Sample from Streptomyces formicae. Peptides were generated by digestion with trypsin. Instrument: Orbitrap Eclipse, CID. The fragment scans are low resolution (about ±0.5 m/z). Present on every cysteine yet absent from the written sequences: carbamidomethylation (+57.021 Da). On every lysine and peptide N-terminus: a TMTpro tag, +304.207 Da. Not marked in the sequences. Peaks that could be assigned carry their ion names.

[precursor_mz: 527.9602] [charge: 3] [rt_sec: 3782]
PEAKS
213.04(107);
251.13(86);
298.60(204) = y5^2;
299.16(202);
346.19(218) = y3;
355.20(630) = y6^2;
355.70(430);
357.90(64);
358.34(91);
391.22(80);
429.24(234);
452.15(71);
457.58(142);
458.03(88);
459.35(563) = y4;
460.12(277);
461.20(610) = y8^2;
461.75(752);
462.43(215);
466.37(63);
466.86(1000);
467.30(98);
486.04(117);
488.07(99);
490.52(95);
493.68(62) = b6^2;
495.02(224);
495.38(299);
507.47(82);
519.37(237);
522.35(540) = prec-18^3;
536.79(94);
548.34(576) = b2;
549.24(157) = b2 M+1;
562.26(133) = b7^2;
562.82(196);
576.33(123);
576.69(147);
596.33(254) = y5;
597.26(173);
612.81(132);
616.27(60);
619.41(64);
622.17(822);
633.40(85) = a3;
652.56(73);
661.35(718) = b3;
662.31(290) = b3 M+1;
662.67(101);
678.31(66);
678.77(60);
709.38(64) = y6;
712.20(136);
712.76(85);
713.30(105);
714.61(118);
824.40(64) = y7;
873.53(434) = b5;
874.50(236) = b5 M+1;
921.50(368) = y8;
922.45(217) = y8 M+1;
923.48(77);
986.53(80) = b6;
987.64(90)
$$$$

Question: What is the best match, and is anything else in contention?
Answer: ENIPDLHLNGR [very high]

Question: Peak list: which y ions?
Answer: y3, y4, y5, y6, y7 and y8.

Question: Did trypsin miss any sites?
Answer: Count: 0.

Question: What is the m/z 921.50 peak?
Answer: mz=921.50; ion=y8; description=the last 8 residues (PDLHLNGR), charge 1+

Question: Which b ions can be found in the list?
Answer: b2, b3, b5, b6 and b7.